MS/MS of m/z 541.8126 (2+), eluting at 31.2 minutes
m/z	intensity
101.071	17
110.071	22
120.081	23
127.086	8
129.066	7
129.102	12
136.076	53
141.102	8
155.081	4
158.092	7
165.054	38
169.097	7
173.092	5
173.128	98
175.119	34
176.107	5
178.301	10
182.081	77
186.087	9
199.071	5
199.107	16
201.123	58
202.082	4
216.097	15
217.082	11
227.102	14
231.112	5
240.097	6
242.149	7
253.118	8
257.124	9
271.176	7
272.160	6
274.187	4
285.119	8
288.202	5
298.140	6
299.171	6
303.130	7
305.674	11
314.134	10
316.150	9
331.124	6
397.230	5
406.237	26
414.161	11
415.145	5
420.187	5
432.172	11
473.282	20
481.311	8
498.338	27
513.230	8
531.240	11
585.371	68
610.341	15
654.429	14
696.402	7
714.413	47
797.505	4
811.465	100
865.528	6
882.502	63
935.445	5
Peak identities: 175.119: y1 | 288.202: y2 | 498.338: y4 | 585.371: y5 | 714.413: y6 | 811.465: y7 | 406.237: y7++ | 882.502: y8 | 201.123: b2 | 272.160: b3 | 158.092: y1-NH3 | 271.176: y2-NH3 | 481.311: y4-NH3 | 696.402: y6-H2O | 397.230: y7-H2O++ | 173.128: a2 | 141.102: internal-AP-CO | 169.097: internal-AP | 199.071: internal-ES-H2O | 199.107: internal-PE-CO | 217.082: internal-ES | 227.102: internal-PE | 298.140: internal-APE | 314.134: internal-PES
Peptide: TVAPESPLLR
Conf.: almost certain, 99%
Formula: C48H83N13O15 | Calculated mass: 1081.6132 Da | Order not shown by the fragments: T1-V2, P7-L8

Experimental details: The sample originates from Scylla paramamosain. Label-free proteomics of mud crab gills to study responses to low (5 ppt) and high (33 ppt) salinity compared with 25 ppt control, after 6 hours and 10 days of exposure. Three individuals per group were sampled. Protease used: trypsin. Note that the data were acquired on Orbitrap Fusion Lumos with HCD fragmentation.